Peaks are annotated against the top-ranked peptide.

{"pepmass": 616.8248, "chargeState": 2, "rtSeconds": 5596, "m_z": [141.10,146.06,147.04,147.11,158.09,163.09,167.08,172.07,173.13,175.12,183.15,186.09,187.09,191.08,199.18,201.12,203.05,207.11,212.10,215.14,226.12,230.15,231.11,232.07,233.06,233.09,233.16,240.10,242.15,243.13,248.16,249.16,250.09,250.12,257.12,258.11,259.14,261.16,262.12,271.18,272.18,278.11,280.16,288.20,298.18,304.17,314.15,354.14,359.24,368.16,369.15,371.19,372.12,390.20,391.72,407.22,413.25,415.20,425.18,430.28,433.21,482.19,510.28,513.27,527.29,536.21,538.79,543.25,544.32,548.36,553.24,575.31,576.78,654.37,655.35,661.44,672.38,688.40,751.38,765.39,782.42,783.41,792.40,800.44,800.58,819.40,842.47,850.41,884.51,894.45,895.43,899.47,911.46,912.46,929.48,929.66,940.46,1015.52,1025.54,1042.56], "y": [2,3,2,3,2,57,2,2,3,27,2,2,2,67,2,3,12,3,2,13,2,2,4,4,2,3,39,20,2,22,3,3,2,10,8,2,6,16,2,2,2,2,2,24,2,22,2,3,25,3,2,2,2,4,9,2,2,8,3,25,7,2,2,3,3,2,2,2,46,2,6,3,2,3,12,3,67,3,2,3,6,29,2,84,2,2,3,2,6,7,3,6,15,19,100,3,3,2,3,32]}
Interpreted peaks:
929.48	y8
800.44	y7
191.08	b1
672.38	y6
163.09	a1
544.32	y5
1042.56	y9
783.41	y7-NH3
175.12	y1
359.24	y3
430.28	y4
288.20	y2
304.17	b2
243.13	int(LE)
240.10	int(EQ-H2O)
912.46	y8-NH3
911.46	y8-H2O
215.14	int(LE-CO)
655.35	y6-NH3
415.20	b3-H2O
257.12	int(QQ)
433.21	b3
527.29	y5-NH3
1025.54	y9-NH3
271.18	y2-NH3
314.15	int(QNA)
258.11	int(EQ)
158.09	y1-NH3
543.25	b4-H2O
371.19	int(LEQ)
First choice: (carb)-FLEQQNAALR
Probability correct: 0.90
Mods: carbamylation on the N-terminus | Elemental formula: C53H85N17O17 | Bond coverage: 9 of 9 | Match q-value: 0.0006 | Stretches of unproven order: none

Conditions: Sample from Rattus norvegicus. Digestion was done with trypsin. Mass spectrometer Q Exactive, fragmentation HCD.